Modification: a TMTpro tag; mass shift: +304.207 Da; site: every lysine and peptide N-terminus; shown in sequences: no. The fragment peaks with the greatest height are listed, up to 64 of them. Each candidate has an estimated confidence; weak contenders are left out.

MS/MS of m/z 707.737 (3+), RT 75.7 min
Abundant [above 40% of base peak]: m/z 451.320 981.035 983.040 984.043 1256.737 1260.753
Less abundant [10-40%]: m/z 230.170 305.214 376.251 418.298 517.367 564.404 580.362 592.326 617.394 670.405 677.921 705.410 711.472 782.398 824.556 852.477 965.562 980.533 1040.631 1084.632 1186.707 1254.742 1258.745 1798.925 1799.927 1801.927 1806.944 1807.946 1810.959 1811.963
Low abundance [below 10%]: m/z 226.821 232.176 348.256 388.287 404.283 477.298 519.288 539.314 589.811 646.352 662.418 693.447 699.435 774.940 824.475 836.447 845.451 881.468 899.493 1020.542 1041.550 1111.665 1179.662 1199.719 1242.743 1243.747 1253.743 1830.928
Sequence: AYNEVRPFFIEK, very likely, 90%
Molecular formula: C88[13C]14H155N19[15N]4O25; Theoretical neutral mass: 2120.1916 Da; Intensity explained: 16%; Cleavages seen: 8 of 11; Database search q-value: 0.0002; Source protein: Phosphatidate phosphatase APP1 catalytic domain-containing protein (Bd1034, Q6MP33); Residues whose order the peaks leave open: N3-E4, P7-F9
Peak annotations:
whole tag: 305.214
a1: 348.256
b1: 376.251
y1: 451.320
b6(2+): 519.288
b2: 539.314
y2: 580.362
y8(2+): 670.405
y3: 693.447
b4: 782.398
b5: 881.468
b6-NH3: 1020.542
y6: 1084.632
Further peaks fit a co-eluting peptide: ATDLFLK/2 at m/z 708.44, with b2 477.298, y2 564.404, b3 592.326, b4 705.410, y3 711.472, y4 824.556, b5 852.477, b6 965.562, y6 1040.631

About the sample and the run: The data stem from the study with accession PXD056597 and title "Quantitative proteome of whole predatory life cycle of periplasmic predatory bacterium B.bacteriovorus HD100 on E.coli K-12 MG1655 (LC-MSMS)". Sample source (organism): Bdellovibrio bacteriovorus HD100. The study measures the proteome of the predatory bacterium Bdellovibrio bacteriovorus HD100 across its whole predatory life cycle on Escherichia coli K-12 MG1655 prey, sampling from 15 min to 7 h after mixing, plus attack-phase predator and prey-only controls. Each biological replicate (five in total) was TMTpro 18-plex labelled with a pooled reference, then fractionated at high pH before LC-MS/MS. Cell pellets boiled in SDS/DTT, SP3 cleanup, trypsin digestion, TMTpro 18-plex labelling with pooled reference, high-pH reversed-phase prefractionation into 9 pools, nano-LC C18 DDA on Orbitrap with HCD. Sample details: strain: HD100 and K-12 MG1655; material: cell pellet; genotype: wild type; medium: Ca/HEPES buffer. Proteolytic enzyme: trypsin. Spectra were acquired on Orbitrap Fusion Lumos.